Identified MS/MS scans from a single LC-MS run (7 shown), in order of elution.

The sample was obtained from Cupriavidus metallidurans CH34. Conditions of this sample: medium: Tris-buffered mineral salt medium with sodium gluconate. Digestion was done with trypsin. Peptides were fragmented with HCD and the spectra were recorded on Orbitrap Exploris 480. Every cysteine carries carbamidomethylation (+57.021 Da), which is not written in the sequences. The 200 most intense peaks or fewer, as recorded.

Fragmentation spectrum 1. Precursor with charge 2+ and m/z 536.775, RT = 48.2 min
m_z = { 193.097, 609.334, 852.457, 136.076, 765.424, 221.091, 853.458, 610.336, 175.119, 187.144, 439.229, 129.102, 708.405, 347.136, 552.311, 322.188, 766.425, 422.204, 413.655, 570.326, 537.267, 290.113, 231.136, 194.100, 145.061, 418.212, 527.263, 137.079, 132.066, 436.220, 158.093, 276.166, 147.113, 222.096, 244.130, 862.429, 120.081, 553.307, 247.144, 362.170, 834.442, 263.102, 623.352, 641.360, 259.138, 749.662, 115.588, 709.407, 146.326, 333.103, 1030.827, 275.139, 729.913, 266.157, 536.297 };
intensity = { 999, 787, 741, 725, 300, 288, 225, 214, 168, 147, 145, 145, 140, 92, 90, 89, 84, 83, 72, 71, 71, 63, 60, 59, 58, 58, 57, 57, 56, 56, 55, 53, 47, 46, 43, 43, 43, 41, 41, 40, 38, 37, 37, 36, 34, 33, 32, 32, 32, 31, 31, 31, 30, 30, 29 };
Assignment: GYSGVGLYTR (0.99)
Fragment annotation: 193.097 -> a2+, 609.334 -> y5+, 852.457 -> y8+, 136.076 -> imm Y, 765.424 -> y7+, 221.091 -> b2+, 853.458 -> y8+ M+1, 610.336 -> y5+ M+1, 175.119 -> y1+, 439.229 -> y3+, 708.405 -> y6+, 347.136 -> b4-H2O+, 552.311 -> y4+, 766.425 -> y7+ M+1, 422.204 -> y3-NH3+, 290.113 -> b3-H2O+, 194.100 -> a2+ M+1, 145.061 -> int SG, 137.079 -> imm Y M+1, 158.093 -> y1-NH3+, 276.166 -> y2+, 222.096 -> b2+ M+1, 244.130 -> int SGV, 834.442 -> y8-H2O+, 259.138 -> y2-NH3+, 709.407 -> y6+ M+1

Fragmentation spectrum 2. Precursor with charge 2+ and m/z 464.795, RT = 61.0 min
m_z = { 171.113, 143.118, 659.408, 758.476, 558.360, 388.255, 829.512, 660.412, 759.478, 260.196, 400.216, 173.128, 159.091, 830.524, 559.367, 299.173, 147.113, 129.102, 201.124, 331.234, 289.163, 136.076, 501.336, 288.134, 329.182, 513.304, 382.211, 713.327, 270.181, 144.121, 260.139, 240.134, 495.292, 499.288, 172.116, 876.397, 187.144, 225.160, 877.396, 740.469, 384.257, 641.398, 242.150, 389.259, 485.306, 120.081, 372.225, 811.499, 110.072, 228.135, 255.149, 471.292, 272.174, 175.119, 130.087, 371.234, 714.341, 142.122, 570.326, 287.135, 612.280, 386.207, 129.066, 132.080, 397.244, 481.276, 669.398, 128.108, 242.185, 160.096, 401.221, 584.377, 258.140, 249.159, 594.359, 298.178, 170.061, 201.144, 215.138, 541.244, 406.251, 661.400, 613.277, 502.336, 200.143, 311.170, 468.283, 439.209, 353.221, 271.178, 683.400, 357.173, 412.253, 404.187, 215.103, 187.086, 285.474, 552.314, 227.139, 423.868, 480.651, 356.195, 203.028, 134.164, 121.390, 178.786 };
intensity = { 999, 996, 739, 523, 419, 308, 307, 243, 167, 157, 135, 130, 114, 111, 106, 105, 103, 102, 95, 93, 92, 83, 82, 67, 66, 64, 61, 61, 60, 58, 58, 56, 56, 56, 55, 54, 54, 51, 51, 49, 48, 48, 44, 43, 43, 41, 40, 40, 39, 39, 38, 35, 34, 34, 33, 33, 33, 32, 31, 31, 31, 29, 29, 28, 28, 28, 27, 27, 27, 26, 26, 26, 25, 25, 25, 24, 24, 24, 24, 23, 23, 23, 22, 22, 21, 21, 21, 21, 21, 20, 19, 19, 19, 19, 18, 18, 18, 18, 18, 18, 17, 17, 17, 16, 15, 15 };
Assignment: VAVTGIGALK (0.99)
Fragment annotation: 171.113 -> b2+, 143.118 -> a2+, 659.408 -> y7+, 758.476 -> y8+, 558.360 -> y6+, 388.255 -> y4+, 829.512 -> y9+, 660.412 -> y7+ M+1, 759.478 -> y8+ M+1, 260.196 -> y2+, 173.128 -> int VT-CO, 559.367 -> y6+ M+1, 299.173 -> int GIGA, 147.113 -> y1+, 129.102 -> y1-H2O+, 201.124 -> int VT, 331.234 -> y3+, 501.336 -> y5+, 329.182 -> int AVTG, 270.181 -> b3+, 144.121 -> a2+ M+1, 172.116 -> b2+ M+1, 740.469 -> y8-H2O+, 641.398 -> y7-H2O+, 242.150 -> int IGA, 389.259 -> y4+ M+1, 811.499 -> y9-H2O+, 228.135 -> int GIG, 130.087 -> y1-NH3+, 129.066 -> int GA, 669.398 -> b8+, 242.185 -> a3+, 406.251 -> y9-H2O++, 502.336 -> y5+ M+1, 353.221 -> b4-H2O+

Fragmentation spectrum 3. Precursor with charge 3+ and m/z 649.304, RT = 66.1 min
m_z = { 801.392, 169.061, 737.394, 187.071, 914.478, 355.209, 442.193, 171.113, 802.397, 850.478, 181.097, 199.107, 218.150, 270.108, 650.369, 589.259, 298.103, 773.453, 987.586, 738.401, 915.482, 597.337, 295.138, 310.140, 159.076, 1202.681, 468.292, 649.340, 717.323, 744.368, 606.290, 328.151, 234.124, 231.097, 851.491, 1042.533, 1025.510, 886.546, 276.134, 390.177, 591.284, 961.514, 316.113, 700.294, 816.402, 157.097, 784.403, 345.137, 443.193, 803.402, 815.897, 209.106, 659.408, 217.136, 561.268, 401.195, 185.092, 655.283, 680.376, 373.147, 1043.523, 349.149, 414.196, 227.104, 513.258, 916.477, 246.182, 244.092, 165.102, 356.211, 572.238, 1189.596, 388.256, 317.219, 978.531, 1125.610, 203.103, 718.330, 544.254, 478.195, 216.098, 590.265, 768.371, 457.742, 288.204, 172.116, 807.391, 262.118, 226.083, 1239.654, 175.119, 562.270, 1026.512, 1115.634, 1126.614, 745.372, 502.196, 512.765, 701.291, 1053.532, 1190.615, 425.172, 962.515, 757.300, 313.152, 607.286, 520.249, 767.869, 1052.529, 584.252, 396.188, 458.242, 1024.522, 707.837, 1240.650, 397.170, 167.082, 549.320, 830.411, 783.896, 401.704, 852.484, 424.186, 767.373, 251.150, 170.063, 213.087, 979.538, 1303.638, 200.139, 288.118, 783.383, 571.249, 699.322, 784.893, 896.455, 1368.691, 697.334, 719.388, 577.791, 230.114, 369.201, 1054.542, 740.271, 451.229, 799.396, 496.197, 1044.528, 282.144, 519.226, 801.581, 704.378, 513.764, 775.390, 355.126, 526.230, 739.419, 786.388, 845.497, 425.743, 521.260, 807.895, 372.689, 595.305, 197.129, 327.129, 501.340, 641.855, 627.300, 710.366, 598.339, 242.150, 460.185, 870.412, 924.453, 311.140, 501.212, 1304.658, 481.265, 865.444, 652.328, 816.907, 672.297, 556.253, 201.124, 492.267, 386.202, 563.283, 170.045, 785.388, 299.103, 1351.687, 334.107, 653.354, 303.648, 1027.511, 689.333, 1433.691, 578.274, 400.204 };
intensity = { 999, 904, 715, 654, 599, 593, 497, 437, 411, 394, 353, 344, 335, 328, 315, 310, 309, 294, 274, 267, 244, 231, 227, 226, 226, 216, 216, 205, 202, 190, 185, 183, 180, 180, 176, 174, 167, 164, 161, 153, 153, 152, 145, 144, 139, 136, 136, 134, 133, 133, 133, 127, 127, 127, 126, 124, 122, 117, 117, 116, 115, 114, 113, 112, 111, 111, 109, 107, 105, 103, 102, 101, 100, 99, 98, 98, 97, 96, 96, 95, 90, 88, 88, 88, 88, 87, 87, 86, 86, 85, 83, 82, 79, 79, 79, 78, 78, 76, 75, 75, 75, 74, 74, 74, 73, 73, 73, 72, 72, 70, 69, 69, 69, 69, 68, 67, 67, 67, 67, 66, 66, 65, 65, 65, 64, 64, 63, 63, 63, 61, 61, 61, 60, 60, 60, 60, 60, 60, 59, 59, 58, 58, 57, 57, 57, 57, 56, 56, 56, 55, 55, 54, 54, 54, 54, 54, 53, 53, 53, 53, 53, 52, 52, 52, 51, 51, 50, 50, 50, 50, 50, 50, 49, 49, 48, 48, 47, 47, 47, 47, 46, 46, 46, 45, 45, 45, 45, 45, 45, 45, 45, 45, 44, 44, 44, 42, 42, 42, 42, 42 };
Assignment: EGEPTENFQLGM(+15.99)ELHAK (0.99)
Fragment annotation: 801.392 -> y7+, 169.061 -> b2-H2O+, 737.394 -> y7-CH4SO+, 187.071 -> b2+, 914.478 -> y8+, 355.209 -> y3+, 442.193 -> int PTEN, 802.397 -> y7+ M+1, 850.478 -> y8-CH4SO+, 218.150 -> y2+, 589.259 -> int PTENF, 298.103 -> b3-H2O+, 738.401 -> y7-CH4SO+ M+1, 915.482 -> y8+ M+1, 597.337 -> y5+, 310.140 -> int EPT-H2O, 159.076 -> a2+, 468.292 -> y4+, 717.323 -> int PTENFQ, 744.368 -> y6+, 606.290 -> y16+++, 328.151 -> int EPT, 1042.533 -> y9+, 1025.510 -> y9-NH3+, 390.177 -> int NFQ, 316.113 -> b3+, 816.402 -> y14++ M+1, 345.137 -> int TEN, 443.193 -> int PTEN M+1, 803.402 -> y7+ M+2, 815.897 -> y14++, 401.195 -> y7++, 680.376 -> y6-CH4SO+, 513.258 -> y9-NH3++, 916.477 -> y8+ M+2, 356.211 -> y3+ M+1, 1189.596 -> y10+, 978.531 -> y9-CH4SO+, 1125.610 -> y10-CH4SO+, 718.330 -> int PTENFQ M+1, 590.265 -> int PTENF M+1, 768.371 -> y13++ M+2, 457.742 -> y8++, 807.391 -> y14-NH3++, 1239.654 -> y11-CH4SO+, 1026.512 -> y9-NH3+ M+1, 1126.614 -> y10-CH4SO+ M+1, 745.372 -> y6+ M+1, 512.765 -> y9-H2O++, 757.300 -> b7+, 767.869 -> y13++ M+1, 458.242 -> y8++ M+1, 1024.522 -> y9-H2O+, 707.837 -> y12-H2O++, 1240.650 -> y11-CH4SO+ M+1, 783.896 -> y14-CH4SO++, 767.373 -> y13++, 170.063 -> b2-H2O+ M+1, 979.538 -> y9-CH4SO+ M+1, 1303.638 -> y11+, 200.139 -> y2-H2O+, 288.118 -> a3+, 783.383 -> y7-H2O+, 1368.691 -> y12-CH4SO+, 369.201 -> y7-CH4SO++, 740.271 -> b7-NH3+, 451.229 -> int ELHA, 513.764 -> y9-NH3++ M+1, 425.743 -> y8-CH4SO++, 807.895 -> y14-NH3++ M+1, 372.689 -> y6++, 595.305 -> y10++, 327.129 -> int TEN-H2O, 598.339 -> y5+ M+1, 652.328 -> y11++, 816.907 -> y14++ M+2, 201.124 -> y2-NH3+, 299.103 -> b3-H2O+ M+1, 334.107 -> int GM(+15.99)E, 1027.511 -> y9-NH3+ M+2

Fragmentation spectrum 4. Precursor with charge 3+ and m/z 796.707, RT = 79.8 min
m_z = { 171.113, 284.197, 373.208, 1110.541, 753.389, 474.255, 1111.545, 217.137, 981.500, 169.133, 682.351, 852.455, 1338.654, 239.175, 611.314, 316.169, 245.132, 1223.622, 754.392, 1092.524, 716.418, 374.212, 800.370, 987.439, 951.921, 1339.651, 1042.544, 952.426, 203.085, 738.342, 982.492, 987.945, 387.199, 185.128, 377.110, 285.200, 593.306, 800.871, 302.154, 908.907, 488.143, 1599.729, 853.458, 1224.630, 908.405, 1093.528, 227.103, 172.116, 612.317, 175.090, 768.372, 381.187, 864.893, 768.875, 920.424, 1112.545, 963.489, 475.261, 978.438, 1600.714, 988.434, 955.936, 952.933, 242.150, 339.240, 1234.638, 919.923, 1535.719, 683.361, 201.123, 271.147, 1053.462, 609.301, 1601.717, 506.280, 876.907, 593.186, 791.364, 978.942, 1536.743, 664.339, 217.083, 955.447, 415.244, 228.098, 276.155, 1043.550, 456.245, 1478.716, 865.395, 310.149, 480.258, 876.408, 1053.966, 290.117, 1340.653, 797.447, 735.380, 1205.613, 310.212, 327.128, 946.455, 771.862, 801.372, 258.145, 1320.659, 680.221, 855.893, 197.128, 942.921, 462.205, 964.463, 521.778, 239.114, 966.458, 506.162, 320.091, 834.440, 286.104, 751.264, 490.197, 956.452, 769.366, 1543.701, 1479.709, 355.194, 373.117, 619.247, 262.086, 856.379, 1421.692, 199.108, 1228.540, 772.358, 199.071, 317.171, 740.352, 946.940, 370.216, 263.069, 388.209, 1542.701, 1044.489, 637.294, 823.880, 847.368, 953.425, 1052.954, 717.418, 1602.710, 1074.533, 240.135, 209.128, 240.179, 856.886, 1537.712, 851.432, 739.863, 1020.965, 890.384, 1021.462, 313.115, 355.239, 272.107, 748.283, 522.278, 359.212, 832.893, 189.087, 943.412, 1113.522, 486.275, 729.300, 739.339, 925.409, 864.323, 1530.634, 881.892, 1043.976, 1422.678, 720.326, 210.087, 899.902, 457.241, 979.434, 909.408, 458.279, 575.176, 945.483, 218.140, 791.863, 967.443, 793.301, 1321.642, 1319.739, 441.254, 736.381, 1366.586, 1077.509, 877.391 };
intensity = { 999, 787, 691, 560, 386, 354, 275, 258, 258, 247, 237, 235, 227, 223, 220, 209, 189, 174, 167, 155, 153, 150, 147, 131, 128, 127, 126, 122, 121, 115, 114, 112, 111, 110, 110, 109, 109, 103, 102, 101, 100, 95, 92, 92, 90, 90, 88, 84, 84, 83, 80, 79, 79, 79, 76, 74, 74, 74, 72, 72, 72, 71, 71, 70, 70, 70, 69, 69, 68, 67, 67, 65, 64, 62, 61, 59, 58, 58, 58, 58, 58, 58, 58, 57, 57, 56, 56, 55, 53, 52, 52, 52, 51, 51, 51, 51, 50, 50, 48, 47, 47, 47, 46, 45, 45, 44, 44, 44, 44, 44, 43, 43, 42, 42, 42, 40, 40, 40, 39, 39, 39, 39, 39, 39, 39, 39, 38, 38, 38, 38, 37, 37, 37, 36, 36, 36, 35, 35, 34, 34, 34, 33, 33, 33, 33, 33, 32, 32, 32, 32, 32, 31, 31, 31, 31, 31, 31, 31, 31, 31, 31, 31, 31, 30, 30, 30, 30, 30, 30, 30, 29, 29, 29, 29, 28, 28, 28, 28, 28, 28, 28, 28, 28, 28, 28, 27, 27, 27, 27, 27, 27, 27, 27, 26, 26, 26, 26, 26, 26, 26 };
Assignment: VALMASSEGGM(+15.99)DIEEVAAHTPEK (0.99)
Fragment annotation: 171.113 -> b2+, 284.197 -> b3+, 373.208 -> y3+, 1110.541 -> y10+, 753.389 -> y7+, 474.255 -> y4+, 1111.545 -> y10+ M+1, 217.137 -> int LM-CO, 981.500 -> y9+, 682.351 -> y6+, 852.455 -> y8+, 1338.654 -> y12+, 611.314 -> y5+, 316.169 -> int ALM, 245.132 -> int LM, 1223.622 -> y11+, 754.392 -> y7+ M+1, 1092.524 -> y10-H2O+, 374.212 -> y3+ M+1, 800.370 -> y15++, 987.439 -> y19++, 951.921 -> y18++, 1339.651 -> y12+ M+1, 952.426 -> y18++ M+1, 203.085 -> int MA, 987.945 -> y19++ M+1, 185.128 -> int AL, 377.110 -> int GGM(+15.99)D, 285.200 -> b3+ M+1, 593.306 -> y5-H2O+, 800.871 -> y15++ M+1, 908.907 -> y17++ M+1, 1599.729 -> y15+, 853.458 -> y8+ M+1, 1224.630 -> y11+ M+1, 908.405 -> y17++, 1093.528 -> y10-H2O+ M+1, 227.103 -> int PE, 172.116 -> b2+ M+1, 612.317 -> y5+ M+1, 175.090 -> int MA-CO, 768.372 -> y15-CH4SO++, 381.187 -> int AAHT, 864.893 -> y16++, 768.875 -> y15-CH4SO++ M+1, 920.424 -> y18-CH4SO++ M+1, 1112.545 -> y10+ M+2, 963.489 -> y9-H2O+, 475.261 -> y4+ M+1, 978.438 -> y19-H2O++, 952.933 -> y18++ M+2, 242.150 -> int VAA, 919.923 -> y18-CH4SO++, 683.361 -> y6+ M+1, 1053.462 -> y20++ M+1, 876.907 -> y17-CH4SO++ M+1, 791.364 -> y15-H2O++, 978.942 -> y19-H2O++ M+1, 664.339 -> y6-H2O+, 217.083 -> int SE, 955.447 -> y19-CH4SO++, 276.155 -> y2+, 456.245 -> y4-H2O+, 1478.716 -> y14-CH4SO+, 865.395 -> y16++ M+1, 310.149 -> int AHT, 876.408 -> y17-CH4SO++, 1053.966 -> y20++ M+2, 290.117 -> int MAS, 1340.653 -> y12+ M+2, 735.380 -> y7-H2O+, 1205.613 -> y11-H2O+, 771.862 -> y14++, 801.372 -> y15++ M+2, 258.145 -> y2-H2O+, 855.893 -> y16-H2O++, 942.921 -> y18-H2O++, 239.114 -> int HT, 320.091 -> int GM(+15.99)D, 834.440 -> y8-H2O+, 1543.701 -> y14+ M+1, 1479.709 -> y14-CH4SO+ M+1, 355.194 -> y3-H2O+, 262.086 -> int GGM(+15.99), 856.379 -> y16-NH3++, 1421.692 -> y13-CH4SO+, 199.108 -> int TP, 772.358 -> y14++ M+1, 199.071 -> int SE-H2O, 317.171 -> int ALM M+1, 263.069 -> int M(+15.99)D, 1542.701 -> y14+, 1052.954 -> y20++, 856.886 -> y16-NH3++ M+1, 739.863 -> y14-CH4SO++, 1020.965 -> y20-CH4SO++, 1021.462 -> y20-CH4SO++ M+1, 272.107 -> int MAS-H2O, 832.893 -> y16-CH4SO++, 189.087 -> int SE-CO, 486.275 -> b5+, 909.408 -> y17++ M+2, 458.279 -> a5+, 218.140 -> int LM-CO M+1, 791.863 -> y15-H2O++ M+1, 736.381 -> y7-H2O+ M+1

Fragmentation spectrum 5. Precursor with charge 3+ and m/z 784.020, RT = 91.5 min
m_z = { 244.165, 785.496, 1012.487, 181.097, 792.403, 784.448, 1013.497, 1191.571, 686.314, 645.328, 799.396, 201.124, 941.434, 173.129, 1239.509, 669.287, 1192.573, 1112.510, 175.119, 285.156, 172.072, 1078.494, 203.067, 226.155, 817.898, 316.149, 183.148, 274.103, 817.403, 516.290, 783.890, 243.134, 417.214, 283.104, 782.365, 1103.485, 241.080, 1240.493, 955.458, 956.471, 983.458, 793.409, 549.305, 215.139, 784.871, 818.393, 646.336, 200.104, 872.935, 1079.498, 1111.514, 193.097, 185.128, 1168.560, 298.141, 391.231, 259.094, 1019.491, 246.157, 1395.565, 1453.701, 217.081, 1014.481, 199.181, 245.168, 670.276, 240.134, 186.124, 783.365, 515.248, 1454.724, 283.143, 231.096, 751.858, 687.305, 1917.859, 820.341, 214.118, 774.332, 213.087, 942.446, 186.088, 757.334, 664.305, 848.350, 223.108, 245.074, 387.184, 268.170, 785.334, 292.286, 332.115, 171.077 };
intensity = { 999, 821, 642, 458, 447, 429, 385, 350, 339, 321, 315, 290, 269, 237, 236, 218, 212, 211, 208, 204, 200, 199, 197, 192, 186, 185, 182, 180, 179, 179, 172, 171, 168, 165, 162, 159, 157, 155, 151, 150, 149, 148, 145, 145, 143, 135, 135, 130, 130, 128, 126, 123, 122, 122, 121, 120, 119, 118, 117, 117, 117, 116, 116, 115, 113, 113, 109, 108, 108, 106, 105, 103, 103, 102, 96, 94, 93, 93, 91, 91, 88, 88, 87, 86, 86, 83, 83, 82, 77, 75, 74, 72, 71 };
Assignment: TDDFNRGDNFGVGYFEVNQR (0.99)
Fragment annotation: 1012.487 -> y8+, 792.403 -> y6+, 1013.497 -> y8+ M+1, 645.328 -> y5+, 1239.509 -> b11+, 175.119 -> y1+, 516.290 -> y4+, 417.214 -> y3+, 955.458 -> y7+, 793.409 -> y6+ M+1, 646.336 -> y5+ M+1, 1168.560 -> y10+, 1395.565 -> b13+, 217.081 -> b2+, 214.118 -> int GVG, 332.115 -> b3+

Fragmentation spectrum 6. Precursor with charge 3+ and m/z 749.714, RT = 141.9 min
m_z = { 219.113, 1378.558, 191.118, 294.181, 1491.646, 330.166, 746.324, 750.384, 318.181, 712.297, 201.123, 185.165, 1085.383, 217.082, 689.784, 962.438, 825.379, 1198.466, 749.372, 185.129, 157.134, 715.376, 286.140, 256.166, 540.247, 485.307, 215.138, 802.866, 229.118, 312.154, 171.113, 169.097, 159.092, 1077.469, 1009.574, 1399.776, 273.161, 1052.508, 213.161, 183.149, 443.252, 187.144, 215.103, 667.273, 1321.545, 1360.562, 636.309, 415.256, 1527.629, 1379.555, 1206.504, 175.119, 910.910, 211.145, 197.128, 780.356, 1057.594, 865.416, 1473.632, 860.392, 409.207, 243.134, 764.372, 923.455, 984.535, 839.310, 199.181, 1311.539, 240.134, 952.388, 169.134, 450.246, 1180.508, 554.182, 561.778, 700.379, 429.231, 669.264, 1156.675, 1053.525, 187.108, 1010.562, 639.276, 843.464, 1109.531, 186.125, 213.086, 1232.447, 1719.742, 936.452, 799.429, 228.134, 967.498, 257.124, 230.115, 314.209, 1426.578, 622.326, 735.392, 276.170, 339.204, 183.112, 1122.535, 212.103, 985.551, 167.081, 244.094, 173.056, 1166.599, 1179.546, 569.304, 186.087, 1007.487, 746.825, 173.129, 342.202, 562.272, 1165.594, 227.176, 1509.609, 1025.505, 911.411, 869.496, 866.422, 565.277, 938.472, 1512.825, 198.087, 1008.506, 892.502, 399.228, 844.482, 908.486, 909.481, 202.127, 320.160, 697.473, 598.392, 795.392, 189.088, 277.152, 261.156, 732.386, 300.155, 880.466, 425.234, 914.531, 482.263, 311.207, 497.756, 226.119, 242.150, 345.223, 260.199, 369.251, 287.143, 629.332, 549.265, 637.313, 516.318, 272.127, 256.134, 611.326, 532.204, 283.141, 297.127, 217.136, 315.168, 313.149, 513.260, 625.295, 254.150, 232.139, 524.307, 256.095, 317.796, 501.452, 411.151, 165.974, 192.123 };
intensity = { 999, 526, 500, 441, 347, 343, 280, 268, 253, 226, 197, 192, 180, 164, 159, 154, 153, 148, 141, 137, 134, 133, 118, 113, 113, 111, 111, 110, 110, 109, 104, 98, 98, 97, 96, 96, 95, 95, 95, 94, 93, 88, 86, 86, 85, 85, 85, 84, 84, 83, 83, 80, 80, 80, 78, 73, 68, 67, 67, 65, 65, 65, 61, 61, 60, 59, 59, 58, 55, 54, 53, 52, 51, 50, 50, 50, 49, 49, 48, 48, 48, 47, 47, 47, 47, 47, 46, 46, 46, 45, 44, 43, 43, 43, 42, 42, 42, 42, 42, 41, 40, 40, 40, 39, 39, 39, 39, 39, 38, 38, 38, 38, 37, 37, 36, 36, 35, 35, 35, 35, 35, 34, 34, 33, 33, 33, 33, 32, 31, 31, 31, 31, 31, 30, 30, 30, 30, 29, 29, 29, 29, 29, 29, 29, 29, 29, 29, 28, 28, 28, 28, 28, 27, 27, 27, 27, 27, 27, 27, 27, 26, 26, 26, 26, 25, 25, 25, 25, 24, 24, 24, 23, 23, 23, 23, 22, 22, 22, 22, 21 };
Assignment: VDALAGTLDLVGDAATQADFAGR (0.90)
Fragment annotation: 286.140 -> b3+, 215.103 -> b2+, 636.309 -> y6+, 175.119 -> y1+, 865.416 -> y8+, 764.372 -> y7+, 450.246 -> y4+, 187.108 -> a2+, 936.452 -> y9+, 1179.546 -> y12+, 1007.487 -> y10+, 866.422 -> y8+ M+1, 565.277 -> y5+, 1008.506 -> y21-NH3++, 399.228 -> b4+, 287.143 -> b3+ M+1, 637.313 -> y6+ M+1, 283.141 -> y5++, 232.139 -> y2+

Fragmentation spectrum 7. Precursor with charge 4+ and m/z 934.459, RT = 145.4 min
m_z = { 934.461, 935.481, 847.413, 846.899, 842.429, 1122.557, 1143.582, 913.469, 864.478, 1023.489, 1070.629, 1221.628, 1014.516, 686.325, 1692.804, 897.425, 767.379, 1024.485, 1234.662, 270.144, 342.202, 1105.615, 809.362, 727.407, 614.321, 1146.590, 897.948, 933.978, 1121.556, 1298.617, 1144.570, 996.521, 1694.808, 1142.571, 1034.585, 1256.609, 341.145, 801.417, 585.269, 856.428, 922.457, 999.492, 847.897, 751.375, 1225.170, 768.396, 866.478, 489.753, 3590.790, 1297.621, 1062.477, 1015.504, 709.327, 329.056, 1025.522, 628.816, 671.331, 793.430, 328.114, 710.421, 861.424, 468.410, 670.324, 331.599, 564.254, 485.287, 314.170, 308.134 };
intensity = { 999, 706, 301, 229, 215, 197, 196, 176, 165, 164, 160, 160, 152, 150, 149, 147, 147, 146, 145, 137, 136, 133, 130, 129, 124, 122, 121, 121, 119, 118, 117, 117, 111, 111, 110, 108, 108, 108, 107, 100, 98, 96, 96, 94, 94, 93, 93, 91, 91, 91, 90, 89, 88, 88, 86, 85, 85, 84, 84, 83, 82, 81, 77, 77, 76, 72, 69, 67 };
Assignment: RSQIELNATELDTEDLITPQDMVVTLSHSGYMK (0.90)
Fragment annotation: 934.461 -> prec++++, 846.899 -> y15++, 1122.557 -> y10+, 1023.489 -> y9+, 1221.628 -> y11+, 1692.804 -> y15+, 897.425 -> y16++, 1024.485 -> y9+ M+1, 342.202 -> int DLI, 809.362 -> y7+, 727.407 -> b6+, 614.321 -> b5+, 1298.617 -> b23-NH3++, 996.521 -> b9-NH3+, 1142.571 -> b10+, 341.145 -> int PQD, 585.269 -> y5+, 922.457 -> y8+, 670.324 -> int PQDMVV, 485.287 -> b4+